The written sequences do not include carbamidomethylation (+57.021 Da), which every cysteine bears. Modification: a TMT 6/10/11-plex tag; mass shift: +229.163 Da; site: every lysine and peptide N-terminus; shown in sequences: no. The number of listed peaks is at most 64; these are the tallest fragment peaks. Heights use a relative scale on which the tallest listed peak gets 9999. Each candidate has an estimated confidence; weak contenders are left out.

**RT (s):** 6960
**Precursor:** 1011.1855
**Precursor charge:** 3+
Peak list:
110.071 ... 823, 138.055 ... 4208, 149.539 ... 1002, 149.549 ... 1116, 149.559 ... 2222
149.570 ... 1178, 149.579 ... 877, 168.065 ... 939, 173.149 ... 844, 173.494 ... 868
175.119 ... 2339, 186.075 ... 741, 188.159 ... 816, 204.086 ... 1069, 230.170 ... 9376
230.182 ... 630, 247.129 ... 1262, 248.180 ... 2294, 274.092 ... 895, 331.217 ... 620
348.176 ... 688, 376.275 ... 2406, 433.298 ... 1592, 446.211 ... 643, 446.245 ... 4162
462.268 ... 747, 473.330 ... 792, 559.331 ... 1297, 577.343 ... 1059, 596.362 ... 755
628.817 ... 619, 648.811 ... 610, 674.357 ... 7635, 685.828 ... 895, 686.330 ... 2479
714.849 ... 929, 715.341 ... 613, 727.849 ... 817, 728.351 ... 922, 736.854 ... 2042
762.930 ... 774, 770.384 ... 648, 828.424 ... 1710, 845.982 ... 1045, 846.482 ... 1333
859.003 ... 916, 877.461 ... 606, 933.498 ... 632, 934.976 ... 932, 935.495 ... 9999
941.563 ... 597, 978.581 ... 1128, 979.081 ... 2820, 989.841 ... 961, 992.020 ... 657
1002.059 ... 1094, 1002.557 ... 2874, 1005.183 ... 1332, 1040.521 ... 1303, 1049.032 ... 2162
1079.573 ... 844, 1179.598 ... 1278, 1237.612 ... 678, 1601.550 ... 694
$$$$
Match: TDLN(deam)HENLKGGDDLDPNYVLSSR (confidence 0.90)
Modifications: deamidation on N4 | Molecular formula: C124[13C]8H209N33[15N]2O46 | Precursor mass error: +1.5 ppm | Bonds covered: 10 of 22 | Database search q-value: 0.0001 | From protein: Creatine kinase M-type (CKM, Q5XLD3) | Observed mass: 3030.535 Da | Order not shown by the fragments: H5-K9, G10-D12, L14-D15, P16-V19, L20-S22
Fragment ions: 110.071 [H immonium] | 175.119 [y1] | 230.170 [intact tag] | 331.217 [b1] | 446.245 [b2] | 462.268 [y4] | 559.331 [b3] | 674.357 [b4] | 762.930 [b9²⁺] | 877.461 [b12²⁺] | 934.976 [b13²⁺] | 935.495 [y8] | 1005.183 [precursor-H2O³⁺] | 1040.521 [b15-NH3²⁺] | 1049.032 [b15²⁺] | 1179.598 [y19²⁺]

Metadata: Sample: Sus scrofa domesticus. Conditions of this sample: strain: Large White; material: myocardial tissue. The digest was prepared with trypsin. Acquisition details: instrument Orbitrap Fusion, fragmentation HCD.